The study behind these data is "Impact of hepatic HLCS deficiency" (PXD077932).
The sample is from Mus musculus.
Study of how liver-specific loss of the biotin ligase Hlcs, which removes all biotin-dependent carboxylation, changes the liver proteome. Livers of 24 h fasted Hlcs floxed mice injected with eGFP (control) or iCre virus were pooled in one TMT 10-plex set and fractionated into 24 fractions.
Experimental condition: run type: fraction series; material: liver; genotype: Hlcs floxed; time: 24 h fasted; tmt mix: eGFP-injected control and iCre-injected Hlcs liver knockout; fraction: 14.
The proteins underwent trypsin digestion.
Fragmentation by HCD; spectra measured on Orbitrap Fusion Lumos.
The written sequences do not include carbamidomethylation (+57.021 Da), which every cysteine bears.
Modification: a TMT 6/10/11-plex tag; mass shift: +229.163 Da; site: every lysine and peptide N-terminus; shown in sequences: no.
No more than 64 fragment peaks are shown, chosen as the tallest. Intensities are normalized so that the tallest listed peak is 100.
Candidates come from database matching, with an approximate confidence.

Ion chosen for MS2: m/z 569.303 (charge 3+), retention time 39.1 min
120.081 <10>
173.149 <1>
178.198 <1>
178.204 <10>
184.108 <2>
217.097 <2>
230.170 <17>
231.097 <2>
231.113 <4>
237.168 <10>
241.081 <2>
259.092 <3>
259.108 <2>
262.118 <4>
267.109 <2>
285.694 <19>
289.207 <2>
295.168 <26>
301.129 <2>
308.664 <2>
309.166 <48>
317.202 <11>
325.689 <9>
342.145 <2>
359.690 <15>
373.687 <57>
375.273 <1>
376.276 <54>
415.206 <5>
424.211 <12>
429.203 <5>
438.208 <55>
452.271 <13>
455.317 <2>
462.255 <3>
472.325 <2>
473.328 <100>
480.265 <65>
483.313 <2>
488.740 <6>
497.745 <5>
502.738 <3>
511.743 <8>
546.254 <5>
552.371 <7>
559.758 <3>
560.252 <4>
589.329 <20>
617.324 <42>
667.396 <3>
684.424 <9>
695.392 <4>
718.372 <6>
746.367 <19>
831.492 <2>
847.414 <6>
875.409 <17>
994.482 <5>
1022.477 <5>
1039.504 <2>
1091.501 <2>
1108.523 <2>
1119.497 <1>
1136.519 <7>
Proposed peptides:
1) SYHEEFNPPK [very strong, 99%]
Modified residues: only the fixed ones | Bonds covered: 9 of 9 | Order not shown by the fragments: none
Fragment ions:
120.081 <10> [imm(F)]
173.149 <1> [?]
178.198 <1> [?]
178.204 <10> [?]
184.108 <2> [?]
217.097 <2> [?]
230.170 <17> [tag ion]
231.097 <2> [int. EE-CO]
231.113 <4> [?]
237.168 <10> [y2^2]
241.081 <2> [int. EE-H2O]
259.092 <3> [int. EE]
259.108 <2> [?]
262.118 <4> [int. FN]
267.109 <2> [int. HE]
285.694 <19> [y3^2]
289.207 <2> [a1]
295.168 <26> [?]
301.129 <2> [int. YH]
308.664 <2> [?]
309.166 <48> [b3^2]
317.202 <11> [b1]
325.689 <9> [?]
342.145 <2> [?]
359.690 <15> [?]
373.687 <57> [b4^2]
375.273 <1> [?]
376.276 <54> [y1]
415.206 <5> [?]
424.211 <12> [?]
429.203 <5> [b5-H2O^2]
438.208 <55> [b5^2]
452.271 <13> [a2]
455.317 <2> [y2-H2O]
462.255 <3> [b2-H2O]
472.325 <2> [?]
473.328 <100> [y2]
480.265 <65> [b2]
483.313 <2> [?]
488.740 <6> [?]
497.745 <5> [?]
502.738 <3> [b6-H2O^2]
511.743 <8> [b6^2]
546.254 <5> [?]
552.371 <7> [y3-H2O]
559.758 <3> [b7-H2O^2]
560.252 <4> [b7-NH3^2]
589.329 <20> [a3]
617.324 <42> [b3]
667.396 <3> [y4-NH3]
684.424 <9> [y4]
695.392 <4> [?]
718.372 <6> [a4]
746.367 <19> [b4]
831.492 <2> [y5]
847.414 <6> [a5]
875.409 <17> [b5]
994.482 <5> [a6]
1022.477 <5> [b6]
1039.504 <2> [?]
1091.501 <2> [?]
1108.523 <2> [a7]
1119.497 <1> [b7-NH3]
1136.519 <7> [b7]